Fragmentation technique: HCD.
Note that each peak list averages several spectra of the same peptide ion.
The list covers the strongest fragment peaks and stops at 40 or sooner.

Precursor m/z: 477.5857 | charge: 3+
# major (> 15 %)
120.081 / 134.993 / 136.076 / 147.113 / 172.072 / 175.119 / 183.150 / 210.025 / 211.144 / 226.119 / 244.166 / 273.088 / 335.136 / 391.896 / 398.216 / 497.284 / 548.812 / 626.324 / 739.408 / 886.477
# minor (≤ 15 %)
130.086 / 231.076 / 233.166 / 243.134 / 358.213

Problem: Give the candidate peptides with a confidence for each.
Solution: NGYPLFIEVHNK
Reliability: 99%
Other candidates: none found

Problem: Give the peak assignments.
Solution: 147.11 y1, 398.22 y3, 497.28 y4, 626.32 y5, 739.41 y6, 886.48 y7, 548.81 y9++, 172.07 b2, 335.14 b3, 130.09 y1-NH3, 183.15 internal-PL-CO, 211.14 internal-PL, 243.13 internal-IE, 358.21 internal-PLF, 120.08 immonium F, 136.08 immonium Y

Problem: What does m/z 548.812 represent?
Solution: mz=548.812; ion=y9++; description=the last 9 residues (PLFIEVHNK), charge 2+